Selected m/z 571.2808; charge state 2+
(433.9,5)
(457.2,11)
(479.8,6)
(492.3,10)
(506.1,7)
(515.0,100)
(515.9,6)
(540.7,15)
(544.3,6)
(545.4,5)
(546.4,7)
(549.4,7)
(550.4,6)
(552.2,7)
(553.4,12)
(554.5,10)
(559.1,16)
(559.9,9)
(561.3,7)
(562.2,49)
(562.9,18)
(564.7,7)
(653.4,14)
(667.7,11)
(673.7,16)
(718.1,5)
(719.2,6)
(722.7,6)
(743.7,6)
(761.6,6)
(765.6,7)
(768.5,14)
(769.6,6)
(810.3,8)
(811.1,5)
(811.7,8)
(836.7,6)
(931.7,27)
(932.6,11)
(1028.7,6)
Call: LPYDTEFTR (99%)
Modifications: none
Theoretical neutral mass: 1140.5451 Da
Matched intensity: 46%
Bond coverage: 4 of 8
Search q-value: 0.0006
Matched peaks: y8++ at 515.0, p-H2O++ at 562.2, y5 at 653.4, y6 at 768.5, y6 M+1 at 769.6, y7 at 931.7, y7 M+1 at 932.6, y8 at 1028.7

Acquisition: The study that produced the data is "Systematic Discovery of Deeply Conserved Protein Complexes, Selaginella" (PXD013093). The sample was obtained from Selaginella moellendorffii. Conditions of this sample: run type: fraction series; material: green tissue; extract: native protein extract, size exclusion chromatography; fraction: SEC fraction 20. Cleavage enzyme: trypsin. MS used: Orbitrap Fusion Lumos. Expect fragment mass errors of up to 0.5 m/z.